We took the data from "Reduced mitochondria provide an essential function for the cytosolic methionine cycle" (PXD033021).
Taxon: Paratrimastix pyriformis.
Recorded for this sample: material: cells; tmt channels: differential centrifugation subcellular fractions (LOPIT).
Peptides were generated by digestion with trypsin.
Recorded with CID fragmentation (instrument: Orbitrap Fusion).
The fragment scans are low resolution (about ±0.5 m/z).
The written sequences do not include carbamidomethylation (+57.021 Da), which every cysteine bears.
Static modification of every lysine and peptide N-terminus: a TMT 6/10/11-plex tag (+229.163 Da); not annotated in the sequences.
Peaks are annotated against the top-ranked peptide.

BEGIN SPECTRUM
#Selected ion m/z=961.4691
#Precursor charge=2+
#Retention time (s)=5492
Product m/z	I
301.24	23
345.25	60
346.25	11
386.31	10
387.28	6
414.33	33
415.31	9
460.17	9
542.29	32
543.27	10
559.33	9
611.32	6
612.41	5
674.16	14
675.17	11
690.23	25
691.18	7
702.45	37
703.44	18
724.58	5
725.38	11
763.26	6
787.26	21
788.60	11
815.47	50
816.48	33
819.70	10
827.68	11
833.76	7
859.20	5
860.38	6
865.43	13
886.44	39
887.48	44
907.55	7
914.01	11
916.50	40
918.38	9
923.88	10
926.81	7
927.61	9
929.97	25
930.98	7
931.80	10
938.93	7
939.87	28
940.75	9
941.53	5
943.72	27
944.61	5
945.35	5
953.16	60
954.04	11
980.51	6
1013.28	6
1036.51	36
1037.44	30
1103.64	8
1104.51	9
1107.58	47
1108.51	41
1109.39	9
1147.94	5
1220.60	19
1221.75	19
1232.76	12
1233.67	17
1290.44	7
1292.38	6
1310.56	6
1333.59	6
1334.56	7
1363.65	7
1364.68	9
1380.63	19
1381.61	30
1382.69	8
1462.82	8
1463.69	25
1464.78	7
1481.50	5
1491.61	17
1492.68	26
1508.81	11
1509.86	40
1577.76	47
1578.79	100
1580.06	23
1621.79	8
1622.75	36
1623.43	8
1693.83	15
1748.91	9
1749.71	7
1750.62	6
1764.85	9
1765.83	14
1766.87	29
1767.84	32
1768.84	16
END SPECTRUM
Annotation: [(345.25, "y3 +LGR"), (460.17, "y4 +D"), (690.23, "y6 +TE"), (1036.51, "y9 +GCE"), (1107.58, "y10 +A"), (1220.60, "y11 +I"), (1380.63, "y12 +C"), (1508.81, "y13 +Q"), (1621.79, "y14 +I"), (301.24, "b1 +A"), (414.33, "b2 +I"), (542.29, "b3 +Q"), (702.45, "b4 +C"), (815.47, "b5 +I"), (886.44, "b6 +A"), (1103.64, "b8 +GC"), (1232.76, "b9 +E"), (1333.59, "b10 +T"), (1462.82, "b11 +E"), (1577.76, "b12 +D"), (1363.65, "y12-NH3"), (1491.61, "y13-NH3"), (386.31, "a2"), (415.31, "b2 isotope"), (543.27, "b3 isotope"), (691.18, "y6 isotope"), (703.44, "b4 isotope"), (816.48, "b5 isotope"), (1037.44, "y9 isotope"), (1108.51, "y10 isotope")]
Ranked matches:
1. AIQCIAGCETEDLGR (prob. 99%)
PTMs: only the fixed ones; Formula: C75[13C]4H133N22[15N]O28S2; Monoisotopic mass: 1920.9236 Da; Precursor mass error: +0.0 ppm; Bonds covered: 11 of 14; Protein's organism: Paratrimastix pyriformis; Residues whose order the peaks leave open: G7-C8, L13-R15